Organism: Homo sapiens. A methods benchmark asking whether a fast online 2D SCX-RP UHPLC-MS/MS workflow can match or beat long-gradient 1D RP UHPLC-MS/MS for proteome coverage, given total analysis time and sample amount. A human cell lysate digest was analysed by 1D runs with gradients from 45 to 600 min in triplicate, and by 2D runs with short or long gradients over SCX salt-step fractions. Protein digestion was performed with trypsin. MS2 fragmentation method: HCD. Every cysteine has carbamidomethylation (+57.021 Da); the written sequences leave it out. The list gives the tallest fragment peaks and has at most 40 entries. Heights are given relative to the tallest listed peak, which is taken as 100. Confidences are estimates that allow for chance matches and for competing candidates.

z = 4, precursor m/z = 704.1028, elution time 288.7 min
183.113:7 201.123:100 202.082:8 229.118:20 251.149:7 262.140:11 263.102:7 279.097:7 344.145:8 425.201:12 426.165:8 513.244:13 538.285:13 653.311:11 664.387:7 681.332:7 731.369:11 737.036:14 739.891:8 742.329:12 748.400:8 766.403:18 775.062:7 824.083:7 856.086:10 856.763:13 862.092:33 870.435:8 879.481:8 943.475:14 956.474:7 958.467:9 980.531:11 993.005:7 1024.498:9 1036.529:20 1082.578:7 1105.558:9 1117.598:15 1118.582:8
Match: DLDFLHSVFQDQHLHTLLDLYDK at M+1 - 0.85
Mods: none | Elemental formula: C129H190N32O39 | Share of listed intensity explained: 72% | From protein: Peripheral plasma membrane protein CASK (CASK, O14936) | Organism: Homo sapiens | Observed mass: 2812.382 Da (M+1 peak)
What each peak is:
262.140  y2
425.201  y3
538.285  y4
653.311  y5
766.403  y6
879.481  y7
980.531  y8
1117.598  y9
748.400  y12^2+
943.475  y15^2+
993.005  y16^2+
1036.529  y17^2+
737.036  y18^3+
862.092  y21^3+
229.118  b2
344.145  b3
739.891  y12-NH3^2+
958.467  b16-H2O^2+
201.123  a2
251.149  internal LH
263.102  internal DF
279.097  internal YD
513.244  internal DFLH